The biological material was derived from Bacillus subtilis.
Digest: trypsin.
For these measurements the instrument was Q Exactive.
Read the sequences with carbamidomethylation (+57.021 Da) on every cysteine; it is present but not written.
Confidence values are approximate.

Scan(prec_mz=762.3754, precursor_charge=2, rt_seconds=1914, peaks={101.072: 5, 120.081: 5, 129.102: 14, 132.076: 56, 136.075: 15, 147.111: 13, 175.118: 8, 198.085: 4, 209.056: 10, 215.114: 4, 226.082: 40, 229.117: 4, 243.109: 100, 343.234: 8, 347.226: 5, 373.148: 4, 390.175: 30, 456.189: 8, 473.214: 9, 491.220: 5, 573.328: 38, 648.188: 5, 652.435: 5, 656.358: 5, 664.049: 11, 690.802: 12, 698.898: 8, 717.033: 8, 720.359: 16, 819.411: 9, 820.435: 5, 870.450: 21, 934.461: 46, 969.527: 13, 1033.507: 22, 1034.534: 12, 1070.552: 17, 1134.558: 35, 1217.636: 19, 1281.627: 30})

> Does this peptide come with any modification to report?
Yes. Modification(s): oxidation on M8.

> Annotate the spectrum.
243.109 -> b2, 934.461 -> y8, 226.082 -> b2-NH3, 573.328 -> y5, 1134.558 -> y10, 390.175 -> b3, 1281.627 -> y11, 1033.507 -> y9, 870.450 -> y8-CH4SO, 1217.636 -> y11-CH4SO, 720.359 -> y6, 129.102 -> y1-H2O, 147.111 -> y1, 819.411 -> y7, 473.214 -> b4-H2O, 120.081 -> F immonium, 347.226 -> y3, 491.220 -> b4, 101.072 -> Q immonium, 656.358 -> y6-CH4SO, 373.148 -> b3-NH3, 215.114 -> a2

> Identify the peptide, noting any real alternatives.
#1 NQFTVDVM(+15.99)PETVK - 99%